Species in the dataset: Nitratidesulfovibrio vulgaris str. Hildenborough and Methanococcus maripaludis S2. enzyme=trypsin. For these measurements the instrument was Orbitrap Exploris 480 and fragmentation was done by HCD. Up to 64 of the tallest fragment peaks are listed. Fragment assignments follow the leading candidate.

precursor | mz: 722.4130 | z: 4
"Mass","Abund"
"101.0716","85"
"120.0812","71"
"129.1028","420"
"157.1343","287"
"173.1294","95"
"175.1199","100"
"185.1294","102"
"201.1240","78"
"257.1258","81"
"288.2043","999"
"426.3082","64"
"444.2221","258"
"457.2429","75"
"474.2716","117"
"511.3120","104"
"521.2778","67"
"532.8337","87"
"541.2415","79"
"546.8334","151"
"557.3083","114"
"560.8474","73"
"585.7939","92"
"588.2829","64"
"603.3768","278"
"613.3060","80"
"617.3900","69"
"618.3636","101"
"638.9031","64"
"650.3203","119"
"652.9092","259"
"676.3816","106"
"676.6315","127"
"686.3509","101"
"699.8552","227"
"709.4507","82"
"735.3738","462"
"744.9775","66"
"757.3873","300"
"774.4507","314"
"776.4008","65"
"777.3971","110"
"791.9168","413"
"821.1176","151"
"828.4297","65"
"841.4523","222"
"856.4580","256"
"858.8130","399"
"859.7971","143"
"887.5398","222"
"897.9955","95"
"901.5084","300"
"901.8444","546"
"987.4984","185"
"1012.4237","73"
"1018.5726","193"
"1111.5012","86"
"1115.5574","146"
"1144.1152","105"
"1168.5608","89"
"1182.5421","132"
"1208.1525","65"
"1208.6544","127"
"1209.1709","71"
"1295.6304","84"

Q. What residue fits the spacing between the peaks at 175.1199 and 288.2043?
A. The separation is 113.0844, consistent with leucine or isoleucine (L/I) at residue mass 113.0841.

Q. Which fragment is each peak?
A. y2 at 288.20, y25(3+) 13C at 901.84, y14(2+) at 735.37, y15(2+) at 791.92, y24(3+) at 858.81, y25(3+) at 901.51, a2 at 157.13, b11(2+) at 603.38, b12(2+) at 652.91, y13(2+) at 699.86, y16(2+) at 841.45, b10(2+) at 546.83, y23(3+) at 821.12, y25(4+) 13C at 676.63, y12(2+) at 650.32, y4 at 474.27, y25(4+) at 676.38, b2 at 185.13, y1 at 175.12, y17(2+) at 898.00, y11(2+) at 585.79, imm(Q) at 101.07, b13(2+) at 709.45, y4-NH3 at 457.24, y10(2+) at 521.28, b14(2+) at 744.98, y8 at 828.43, b4 at 426.31

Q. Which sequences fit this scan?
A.
* ALKLDRPQGLLVIAVEEGRPAADADIR [0.98]
Further peaks fit a co-eluting peptide: SLQQMVAELPGDR/2 at m/z 722.37, with b2 at 201.12, y4 at 444.22, y5 at 557.31, b5 at 588.28, y6 at 686.35, y7 at 757.39, y8 at 856.46, y9 at 987.50, y10 at 1115.56